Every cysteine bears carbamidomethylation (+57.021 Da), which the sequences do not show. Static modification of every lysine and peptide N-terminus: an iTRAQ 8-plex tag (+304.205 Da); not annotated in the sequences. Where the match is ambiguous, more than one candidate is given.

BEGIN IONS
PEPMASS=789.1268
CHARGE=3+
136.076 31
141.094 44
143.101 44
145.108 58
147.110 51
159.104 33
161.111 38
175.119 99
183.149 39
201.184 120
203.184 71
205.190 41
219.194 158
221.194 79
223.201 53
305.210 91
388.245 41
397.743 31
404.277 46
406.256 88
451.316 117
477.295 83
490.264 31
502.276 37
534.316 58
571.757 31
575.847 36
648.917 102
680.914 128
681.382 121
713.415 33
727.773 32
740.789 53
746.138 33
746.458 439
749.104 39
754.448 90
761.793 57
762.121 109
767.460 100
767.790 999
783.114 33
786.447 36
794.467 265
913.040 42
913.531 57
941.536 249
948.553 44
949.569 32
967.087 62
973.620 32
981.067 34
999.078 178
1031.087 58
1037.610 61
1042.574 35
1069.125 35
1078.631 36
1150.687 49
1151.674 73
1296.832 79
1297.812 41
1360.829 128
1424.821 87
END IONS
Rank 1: TAGFLFPIIM(+15.99)SM(+15.99)IKR
P(correct): 99%
Mods: oxidation on M10 and oxidation on M12
Elemental formula: C95[13C]14H181N25[15N]2O26S2
Monoisotopic mass: 2364.3523 Da
Matched intensity: 44%
Backbone bonds with an ion: 8 of 14
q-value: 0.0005
Source protein: RNA helicase (PTTT1_LOCUS12444, A0A8J9X0P2)
Location: 110-124
Observed mass: 2364.359 Da
Labelled peaks:
mz,ion
767.79,precursor-CH4SO+++
794.47,b(5)
941.54,b(6)
1360.83,y(9)-CH4SO
681.38,b(4)
175.12,y(1)
305.21,whole tag
754.45,y(10)-CH4SO++
406.26,b(1)
1424.82,y(9)
477.30,b(2)
1151.67,b(8)
534.32,b(3)
1150.69,y(7)-CH4SO
786.45,y(10)++
783.11,precursor-H2O+++

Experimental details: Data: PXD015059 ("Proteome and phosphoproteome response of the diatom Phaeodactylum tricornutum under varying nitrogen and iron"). The analysed material came from Phaeodactylum tricornutum. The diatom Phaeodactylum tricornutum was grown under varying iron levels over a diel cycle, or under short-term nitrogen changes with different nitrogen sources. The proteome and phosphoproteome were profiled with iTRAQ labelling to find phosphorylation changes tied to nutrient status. Digestion enzyme: trypsin. For these measurements the instrument was LTQ Orbitrap Velos.